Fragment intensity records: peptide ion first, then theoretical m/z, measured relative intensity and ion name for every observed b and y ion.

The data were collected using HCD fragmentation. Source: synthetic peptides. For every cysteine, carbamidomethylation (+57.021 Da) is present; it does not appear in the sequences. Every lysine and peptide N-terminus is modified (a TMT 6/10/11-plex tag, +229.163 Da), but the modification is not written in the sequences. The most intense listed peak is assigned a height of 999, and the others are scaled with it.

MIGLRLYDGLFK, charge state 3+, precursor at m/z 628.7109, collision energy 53
361.211 / 999 b1, 376.276 / 480 y1, 400.754 / 90 b5++,
457.296 / 20 b6++, 474.295 / 410 b2, 523.344 / 280 y2,
531.316 / 849 b3, 596.341 / 80 b8++, 636.428 / 30 y3,
644.400 / 220 b4, 693.450 / 120 y4, 808.477 / 40 y5,
971.540 / 20 y6, 1191.676 / 30 b8

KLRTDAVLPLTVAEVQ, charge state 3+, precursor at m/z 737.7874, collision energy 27
147.076 / 434 y1, 246.145 / 456 y2, 375.187 / 43 y3,
446.225 / 65 y4, 536.848 / 54 b5++, 545.293 / 11 y5,
621.900 / 65 b7++, 678.442 / 391 b8++, 726.969 / 22 b9++,
783.511 / 239 b10++, 834.035 / 554 b11++, 856.477 / 33 y8,
883.569 / 402 b12++, 919.087 / 402 b13++, 983.609 / 999 b14++,
1033.143 / 315 b15++, 1072.688 / 11 b5, 1355.877 / 11 b8

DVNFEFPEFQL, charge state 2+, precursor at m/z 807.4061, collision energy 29
260.160 / 90 y2, 345.197 / 10 b1, 407.229 / 70 y3,
444.266 / 20 b2, 558.308 / 50 b3, 633.324 / 250 y5,
705.377 / 80 b4, 780.393 / 50 y6, 834.419 / 529 b5,
981.488 / 999 b6, 1207.583 / 260 b8, 1354.652 / 110 b9

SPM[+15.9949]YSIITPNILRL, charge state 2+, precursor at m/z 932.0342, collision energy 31
288.203 / 40 y2, 317.202 / 999 b1, 401.287 / 30 y3,
514.371 / 20 y4, 561.290 / 40 b3, 724.354 / 30 b4,
725.467 / 190 y6, 773.937 / 60 y13++, 811.386 / 40 b5,
826.515 / 180 y7, 866.487 / 60 b13++, 939.599 / 160 y8,
1037.554 / 60 b7, 1052.683 / 60 y9, 1138.602 / 70 b8,
1139.715 / 90 y10, 1302.778 / 70 y11, 1349.697 / 10 b10,
1546.866 / 80 y13

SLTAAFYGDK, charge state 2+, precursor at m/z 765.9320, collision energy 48
317.202 / 999 b1, 376.276 / 569 y1, 430.286 / 470 b2,
491.303 / 40 y2, 531.334 / 519 b3, 548.324 / 130 y3,
602.371 / 430 b4, 673.408 / 280 b5, 711.387 / 80 y4,
820.477 / 50 b6, 858.456 / 40 y5, 929.493 / 20 y6

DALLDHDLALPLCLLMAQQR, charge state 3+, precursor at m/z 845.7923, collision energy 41
175.119 / 50 y1, 303.178 / 20 y2, 345.197 / 40 b1,
416.234 / 70 b2, 431.236 / 10 y3, 447.748 / 150 b6++,
502.273 / 30 y4, 505.261 / 999 b7++, 529.318 / 160 b3,
561.803 / 130 b8++, 597.322 / 100 b9++, 633.314 / 40 y5,
642.402 / 90 b4, 746.398 / 60 y6, 757.429 / 400 b5,
859.482 / 40 y7, 1009.515 / 40 b7, 1019.513 / 50 y8,
1122.599 / 10 b8, 1132.597 / 20 y9, 1193.636 / 10 b9,
1229.649 / 160 y10, 1342.733 / 20 y11